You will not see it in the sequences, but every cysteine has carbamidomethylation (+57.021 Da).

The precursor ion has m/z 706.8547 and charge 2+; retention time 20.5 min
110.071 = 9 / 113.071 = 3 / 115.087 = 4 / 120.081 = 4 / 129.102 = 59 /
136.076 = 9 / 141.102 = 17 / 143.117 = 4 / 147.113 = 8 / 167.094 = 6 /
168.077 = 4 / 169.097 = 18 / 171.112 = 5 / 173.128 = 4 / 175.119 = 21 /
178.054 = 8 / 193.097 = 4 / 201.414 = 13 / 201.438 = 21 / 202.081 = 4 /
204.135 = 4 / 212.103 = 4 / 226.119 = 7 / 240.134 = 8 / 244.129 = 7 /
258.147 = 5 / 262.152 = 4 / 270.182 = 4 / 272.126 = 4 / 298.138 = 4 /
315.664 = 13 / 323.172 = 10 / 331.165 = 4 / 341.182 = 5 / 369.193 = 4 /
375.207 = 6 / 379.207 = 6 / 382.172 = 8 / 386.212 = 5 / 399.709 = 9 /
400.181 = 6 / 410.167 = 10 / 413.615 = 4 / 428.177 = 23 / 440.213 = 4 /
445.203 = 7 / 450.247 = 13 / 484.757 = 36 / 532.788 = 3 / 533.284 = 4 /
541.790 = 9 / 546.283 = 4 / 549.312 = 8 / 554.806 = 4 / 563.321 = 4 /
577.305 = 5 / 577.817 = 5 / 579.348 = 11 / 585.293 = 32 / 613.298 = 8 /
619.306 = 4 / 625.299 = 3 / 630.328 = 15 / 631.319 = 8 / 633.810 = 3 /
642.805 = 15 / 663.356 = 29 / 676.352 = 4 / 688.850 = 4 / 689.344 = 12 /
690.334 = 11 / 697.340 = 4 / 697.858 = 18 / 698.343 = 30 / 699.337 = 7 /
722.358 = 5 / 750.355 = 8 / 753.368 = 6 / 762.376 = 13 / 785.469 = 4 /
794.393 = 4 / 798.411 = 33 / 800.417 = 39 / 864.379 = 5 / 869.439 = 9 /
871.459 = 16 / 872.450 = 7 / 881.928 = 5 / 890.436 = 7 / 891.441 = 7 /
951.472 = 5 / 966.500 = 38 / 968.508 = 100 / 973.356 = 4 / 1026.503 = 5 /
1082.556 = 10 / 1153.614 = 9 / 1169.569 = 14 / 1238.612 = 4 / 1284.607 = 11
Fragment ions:
175.119,y1+ +R
379.207,y3+ +GF
450.247,y4+ +A
549.312,y5+ +V
663.356,y6+ +N
800.417,y7+ +H
871.459,y8+ +A
968.508,y9+ +P
484.757,y9++
1082.556,y10+ +N
1169.569,y11+ +S
585.293,y11++
1284.607,y12+ +D
642.805,y12++
244.129,b2+ +KD
331.165,b3+ +S
445.203,b4+ +N
613.298,b6+ +PA
750.355,b7+ +H
1238.612,b12+
951.472,y9-NH3+
633.810,y12-H2O++
226.119,b2-H2O+
428.177,b4-NH3+
722.358,a7+
697.858,p-H2O++
698.343,p-NH3++
141.102,internal PA-CO
143.117,internal VA-CO
169.097,internal PA
171.112,internal VA
202.081,internal SN
212.103,internal NP
110.071,imm. H
120.081,imm. F
Possible sequences:
1) KDSNPAHNVAGFR (almost certain)
Monoisotopic mass: 1411.6957 Da | Error: -0.6 ppm | Matched intensity: 50% | Backbone bonds with an ion: 11 of 12 | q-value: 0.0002 | Measured neutral mass: 1411.695 Da

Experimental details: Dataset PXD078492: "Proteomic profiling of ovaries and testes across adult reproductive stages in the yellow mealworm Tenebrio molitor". The sample comes from Tenebrio molitor. The study profiles the proteomes of adult yellow mealworm gonads to follow reproductive ageing. Ovaries and testes were taken from one eclosion cohort at 1, 20 and 50 days after eclosion: newly emerged adults, peak oviposition and post-peak. The sample: material: ovary; time: 1 days post-eclosion. Digestion of the proteins employed trypsin. How were the spectra acquired? On Q Exactive HF, using HCD.